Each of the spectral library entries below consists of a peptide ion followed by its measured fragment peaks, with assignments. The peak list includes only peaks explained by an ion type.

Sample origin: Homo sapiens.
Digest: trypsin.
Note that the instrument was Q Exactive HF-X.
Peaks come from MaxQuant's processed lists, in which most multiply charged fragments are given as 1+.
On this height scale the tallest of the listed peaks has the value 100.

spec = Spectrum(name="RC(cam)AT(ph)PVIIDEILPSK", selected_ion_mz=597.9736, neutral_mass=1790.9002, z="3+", productMz=[216.135, 227.175, 229.119, 234.146, 245.078, 313.187, 331.198, 358.161, 388.174, 390.716, 444.283, 471.210, 557.366, 568.267, 569.189, 667.339, 686.410, 737.316, 765.314, 780.422, 801.436, 878.393, 914.519, 1027.611, 1235.563], height=[7, 4, 8, 13, 10, 8, 100, 32, 8, 4, 23, 70, 7, 17, 10, 31, 11, 47, 66, 21, 47, 25, 47, 16, 6], ann=["y2-H2O", "int II", "int ID", "y2", "int DE", "y3-H2O", "y3", "int IDE", "b3", "b7-H3PO4++", "y4", "b4-H3PO4", "y5", "b5-H3PO4", "b4", "b6-H3PO4", "y6", "a6", "b6", "b7-H3PO4", "y7", "b7", "y8", "y9", "b10"])
P(correct): 0.99

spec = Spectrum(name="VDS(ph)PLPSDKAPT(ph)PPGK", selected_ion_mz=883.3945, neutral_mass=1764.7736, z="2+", productMz=[301.188, 380.229, 381.178, 382.102, 398.240, 494.264, 538.790, 578.326, 676.306, 692.846, 992.499, 1072.475, 1076.577, 1156.533, 1174.552, 1270.573, 1286.713, 1453.716], height=[12, 10, 9, 7, 100, 18, 15, 11, 10, 15, 7, 6, 59, 7, 62, 31, 20, 32], ann=["y3", "y4-H2O", "b4-H3PO4", "b3", "y4", "b5-H3PO4", "y11-H3PO4++", "y6-H3PO4", "y6", "y13++", "b10-H3PO4", "b10-H2O", "y11-H3PO4", "y11-H2O", "y11", "b12-H3PO4", "y13-H3PO4", "y14-H3PO4"])
P(correct): 0.99

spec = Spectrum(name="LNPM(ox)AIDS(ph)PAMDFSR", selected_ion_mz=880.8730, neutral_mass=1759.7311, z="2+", productMz=[228.135, 245.096, 316.133, 409.220, 429.217, 524.248, 526.235, 543.261, 544.244, 823.378, 892.402, 990.378, 1007.427, 1105.401, 1120.508, 1191.548, 1218.495, 1289.533, 1435.633, 1469.615, 1533.610], height=[14, 38, 32, 29, 16, 20, 7, 7, 21, 100, 30, 20, 80, 20, 28, 46, 13, 17, 98, 34, 73], ann=["b2", "int PM(ox)", "int PM(ox)A", "y3", "int PM(ox)AI", "y4", "b5-NH3", "b5", "int PM(ox)AID", "y7", "y8-H3PO4", "y8", "y9-H3PO4", "y9", "y10-H3PO4", "y11-H3PO4", "y10", "y11", "y13-H3PO4", "y13-CH4SO", "y13"])
P(correct): 0.99

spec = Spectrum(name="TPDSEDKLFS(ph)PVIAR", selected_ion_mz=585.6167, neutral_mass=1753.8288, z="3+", productMz=[213.087, 244.130, 246.156, 278.185, 300.119, 359.240, 447.137, 458.309, 460.207, 544.187, 555.362, 624.383, 645.238, 771.452, 778.413, 869.427, 884.535, 982.507, 1012.632, 1127.659, 1343.740, 1441.718, 1458.761, 1538.739, 1555.810, 1653.796], height=[20, 10, 12, 11, 7, 21, 7, 11, 4, 6, 87, 28, 7, 100, 8, 7, 44, 9, 18, 17, 41, 32, 99, 6, 82, 50], ann=["int PD", "int DK", "y2", "y5++", "int PDS", "y3", "int DSED", "y4", "int SEDK", "int PDSED", "y5", "y6-H3PO4", "b6", "y7-H3PO4", "y14-H3PO4++", "y7", "y8-H3PO4", "y8", "y9-H3PO4", "y10-H3PO4", "y12-H3PO4", "y12", "y13-H3PO4", "y13-H2O", "y14-H3PO4", "y14"])
P(correct): 0.99

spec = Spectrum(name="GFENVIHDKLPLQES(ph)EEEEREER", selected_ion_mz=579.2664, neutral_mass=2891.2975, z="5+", productMz=[205.097, 226.083, 244.093, 304.162, 343.160, 488.721, 718.348, 821.373, 1174.497, 1303.539, 1431.600, 1512.558, 1544.686, 1641.733, 1642.734, 1739.712, 1754.819, 1882.914, 1997.944, 2134.999, 2232.982, 2248.077, 2559.176, 2670.198, 2688.216], height=[32, 18, 25, 17, 22, 12, 22, 72, 31, 80, 56, 27, 33, 44, 84, 34, 25, 15, 19, 100, 31, 52, 19, 66, 59], ann=["b2", "int EN-H2O", "int EN", "y2", "int ENV", "y7++", "y5", "y13-H3PO4++", "y9-H3PO4", "y10-H3PO4", "y11-H3PO4", "y11-NH3", "y12-H3PO4", "y13-H3PO4", "y13-H3PO4 isotope", "y13", "y14-H3PO4", "y15-H3PO4", "y16-H3PO4", "y17-H3PO4", "y17", "y18-H3PO4", "y20", "y21-H2O", "y21"])
P(correct): 0.99